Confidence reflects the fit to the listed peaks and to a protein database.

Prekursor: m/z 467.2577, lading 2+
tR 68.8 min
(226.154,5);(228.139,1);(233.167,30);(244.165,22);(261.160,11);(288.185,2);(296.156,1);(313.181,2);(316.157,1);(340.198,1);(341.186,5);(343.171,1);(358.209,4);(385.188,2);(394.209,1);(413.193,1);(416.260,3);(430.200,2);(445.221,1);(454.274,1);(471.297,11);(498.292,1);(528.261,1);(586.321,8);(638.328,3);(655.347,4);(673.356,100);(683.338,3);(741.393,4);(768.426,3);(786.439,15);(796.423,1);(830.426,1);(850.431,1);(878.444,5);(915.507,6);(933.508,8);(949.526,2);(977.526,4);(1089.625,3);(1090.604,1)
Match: FLSDLNPK [99%]
Mass error: +4.4 ppm; Intensity explained: 79%; Bonds covered: 6 of 7; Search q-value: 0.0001
Peak labels:
226.154,y2-H2O+
233.167,a2+
244.165,y2+
261.160,b2+
340.198,y3-H2O+
341.186,y3-NH3+
358.209,y3+
471.297,y4+
586.321,y5+
655.347,y6-H2O+
673.356,y6+
768.426,y7-H2O+
786.439,y7+
933.508,prec+

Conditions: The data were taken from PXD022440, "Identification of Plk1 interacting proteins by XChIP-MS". Organism: Xenopus laevis. The sample: material: chromatin immunoprecipitate from sperm nuclei replicated in egg extract; extract: formaldehyde cross-linked chromatin immunoprecipitation, in-gel tryptic digest. Proteins were digested with trypsin. These spectra were measured on TripleTOF 4600.